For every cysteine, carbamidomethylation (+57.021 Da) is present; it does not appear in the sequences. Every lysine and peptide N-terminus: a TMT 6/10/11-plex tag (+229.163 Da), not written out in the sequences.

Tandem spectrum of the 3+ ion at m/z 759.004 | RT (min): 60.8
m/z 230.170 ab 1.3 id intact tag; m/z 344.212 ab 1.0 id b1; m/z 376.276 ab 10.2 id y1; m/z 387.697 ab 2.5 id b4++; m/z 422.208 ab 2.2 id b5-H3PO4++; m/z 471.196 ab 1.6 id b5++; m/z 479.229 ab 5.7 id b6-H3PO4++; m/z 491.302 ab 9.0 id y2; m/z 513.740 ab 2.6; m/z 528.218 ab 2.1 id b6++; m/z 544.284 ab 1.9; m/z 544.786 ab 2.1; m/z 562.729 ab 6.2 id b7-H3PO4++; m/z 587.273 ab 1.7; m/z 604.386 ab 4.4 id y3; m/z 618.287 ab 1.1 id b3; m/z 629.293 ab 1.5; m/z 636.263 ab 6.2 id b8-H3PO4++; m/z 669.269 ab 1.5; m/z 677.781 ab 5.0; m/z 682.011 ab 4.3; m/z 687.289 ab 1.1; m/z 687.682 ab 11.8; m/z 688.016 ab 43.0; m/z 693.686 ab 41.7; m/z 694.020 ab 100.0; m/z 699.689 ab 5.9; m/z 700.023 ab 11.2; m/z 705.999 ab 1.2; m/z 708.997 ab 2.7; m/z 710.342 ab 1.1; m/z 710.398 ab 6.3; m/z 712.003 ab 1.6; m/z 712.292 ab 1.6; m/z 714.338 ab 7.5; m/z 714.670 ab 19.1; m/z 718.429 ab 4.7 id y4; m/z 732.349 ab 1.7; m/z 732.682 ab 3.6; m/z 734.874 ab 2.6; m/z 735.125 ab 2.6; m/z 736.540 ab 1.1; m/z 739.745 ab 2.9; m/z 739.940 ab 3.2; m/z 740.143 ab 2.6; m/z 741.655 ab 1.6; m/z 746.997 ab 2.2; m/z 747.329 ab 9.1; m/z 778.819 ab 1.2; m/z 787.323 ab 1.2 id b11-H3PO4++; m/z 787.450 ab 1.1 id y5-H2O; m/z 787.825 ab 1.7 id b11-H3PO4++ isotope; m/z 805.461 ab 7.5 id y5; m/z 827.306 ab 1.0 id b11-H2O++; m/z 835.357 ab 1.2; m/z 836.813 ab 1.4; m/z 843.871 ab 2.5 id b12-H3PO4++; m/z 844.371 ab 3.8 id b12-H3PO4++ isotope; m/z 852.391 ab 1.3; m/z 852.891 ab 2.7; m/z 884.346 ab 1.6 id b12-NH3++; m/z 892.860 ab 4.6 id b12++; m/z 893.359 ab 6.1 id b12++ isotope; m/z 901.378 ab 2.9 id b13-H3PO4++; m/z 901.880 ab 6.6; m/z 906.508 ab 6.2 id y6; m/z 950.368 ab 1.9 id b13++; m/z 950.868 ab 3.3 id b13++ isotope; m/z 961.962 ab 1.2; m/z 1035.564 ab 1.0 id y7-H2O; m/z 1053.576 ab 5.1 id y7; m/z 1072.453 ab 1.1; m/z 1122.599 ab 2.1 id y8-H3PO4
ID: NCNRS[+79.9663]NS[+79.9663]FTSNIDK
Probability correct: 0.99
Modified residues: phosphorylation on S5 and phosphorylation on S7
Formula: C81[13C]8H147N25[15N]2O36P2S
Calculated mass: 2273.9907 Da
Bond coverage: 12 of 13
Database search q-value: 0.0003
Protein: Oocyst rupture protein 1, putative (PF3D7_1146600, Q8IHQ2)
Protein's organism: Plasmodium falciparum
Measured neutral mass: 2273.990 Da
Order not fixed by the main ion series: C2-N3

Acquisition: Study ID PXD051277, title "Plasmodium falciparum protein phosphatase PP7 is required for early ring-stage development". Sampled organism(s): Plasmodium falciparum 3D7. Recorded for this sample: strain: 3D7 DiCre PP7-HA:loxP; material: schizonts (saponin-lysed parasite pellet); medium: RPMI 1640 with Albumax II in human erythrocytes; extract: SMOAC phosphopeptide enrichment, basic reversed-phase fractionation; tmt channels: vehicle (DMSO) vs rapamycin-induced PP7 disruption, 5 each; fraction: fraction 4. Digested with trypsin. How were the spectra acquired? On Orbitrap Eclipse, using CID.